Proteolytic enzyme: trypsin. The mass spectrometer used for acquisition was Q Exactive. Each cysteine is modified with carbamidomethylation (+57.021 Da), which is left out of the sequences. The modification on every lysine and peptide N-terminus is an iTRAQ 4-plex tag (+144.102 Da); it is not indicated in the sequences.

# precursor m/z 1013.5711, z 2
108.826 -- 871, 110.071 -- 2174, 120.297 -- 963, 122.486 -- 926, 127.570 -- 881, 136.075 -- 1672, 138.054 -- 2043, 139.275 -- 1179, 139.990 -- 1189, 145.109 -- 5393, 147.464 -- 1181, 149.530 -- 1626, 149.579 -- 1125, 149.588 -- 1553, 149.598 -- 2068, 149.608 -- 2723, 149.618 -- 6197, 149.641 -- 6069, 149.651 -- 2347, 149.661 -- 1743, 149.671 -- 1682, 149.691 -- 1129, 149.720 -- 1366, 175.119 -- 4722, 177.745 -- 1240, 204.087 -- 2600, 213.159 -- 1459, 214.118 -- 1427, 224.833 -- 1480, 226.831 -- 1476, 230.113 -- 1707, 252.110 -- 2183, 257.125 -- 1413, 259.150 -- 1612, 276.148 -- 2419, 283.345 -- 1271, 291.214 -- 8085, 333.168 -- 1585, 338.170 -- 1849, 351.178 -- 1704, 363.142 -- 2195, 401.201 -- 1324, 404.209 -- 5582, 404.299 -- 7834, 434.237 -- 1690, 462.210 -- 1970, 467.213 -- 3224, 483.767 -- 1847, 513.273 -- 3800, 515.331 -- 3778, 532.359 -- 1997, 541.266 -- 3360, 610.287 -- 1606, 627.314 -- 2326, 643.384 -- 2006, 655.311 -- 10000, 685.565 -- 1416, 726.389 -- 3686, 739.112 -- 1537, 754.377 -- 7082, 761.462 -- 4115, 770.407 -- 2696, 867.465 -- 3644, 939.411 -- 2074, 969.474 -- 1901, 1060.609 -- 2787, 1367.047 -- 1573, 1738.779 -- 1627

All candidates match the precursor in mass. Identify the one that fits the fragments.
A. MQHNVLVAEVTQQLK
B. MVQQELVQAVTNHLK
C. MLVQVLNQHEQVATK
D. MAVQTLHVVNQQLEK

Option A, MQHNVLVAEVTQQLK. Tally of matched b and y ions: 12 for A, 3 for B, 2 for C and 2 for D.

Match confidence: 0.99
Peaks accounted for: 110.071 (immonium H); 145.109 (tag ion); 213.159 (internal VL); 214.118 (internal NV); 230.113 (internal TQ); 252.110 (internal HN); 257.125 (internal QQ); 276.148 (b1); 291.214 (y1); 351.178 (internal HNV); 401.201 (internal AEVT); 404.209 (b2); 404.299 (y2); 483.767 (b7++); 513.273 (a3); 515.331 (y3-NH3); 532.359 (y3); 541.266 (b3); 627.314 (a4); 643.384 (y4-NH3); 655.311 (b4); 754.377 (b5); 761.462 (y5); 867.465 (b6); 1060.609 (y8)